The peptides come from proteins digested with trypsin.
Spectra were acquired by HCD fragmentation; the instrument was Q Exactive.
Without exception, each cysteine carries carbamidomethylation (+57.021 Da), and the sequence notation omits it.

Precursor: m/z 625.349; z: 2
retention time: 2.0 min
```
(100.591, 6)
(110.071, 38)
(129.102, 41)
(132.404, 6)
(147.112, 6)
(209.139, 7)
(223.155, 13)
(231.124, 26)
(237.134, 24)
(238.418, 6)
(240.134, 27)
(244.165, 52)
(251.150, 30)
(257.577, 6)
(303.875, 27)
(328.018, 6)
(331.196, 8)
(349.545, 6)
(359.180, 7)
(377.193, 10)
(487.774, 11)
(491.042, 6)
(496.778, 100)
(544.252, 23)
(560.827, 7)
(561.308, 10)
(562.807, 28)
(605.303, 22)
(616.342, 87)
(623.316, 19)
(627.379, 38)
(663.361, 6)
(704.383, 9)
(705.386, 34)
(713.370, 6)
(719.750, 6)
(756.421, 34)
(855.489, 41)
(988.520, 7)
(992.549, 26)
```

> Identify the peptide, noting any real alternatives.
{"EKHVEPAKSPK": "almost certain"}

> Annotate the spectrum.
147.11: y1 +K
244.17: y2 +P
331.20: y3 +S
627.38: y6 +PAK
756.42: y7 +E
855.49: y8 +V
992.55: y9 +H
496.78: y9(2+)
560.83: y10(2+) +K
623.32: b5
129.10: y1-H2O
487.77: y9-H2O(2+)
240.13: b2-H2O
377.19: b3-H2O
605.30: b5-H2O
988.52: b9-H2O
616.34: prec-H2O(2+)
209.14: int HV-CO
237.13: int HV
110.07: imm H

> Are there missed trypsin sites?
2 altogether: after K2 and K8.

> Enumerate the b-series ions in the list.
b5.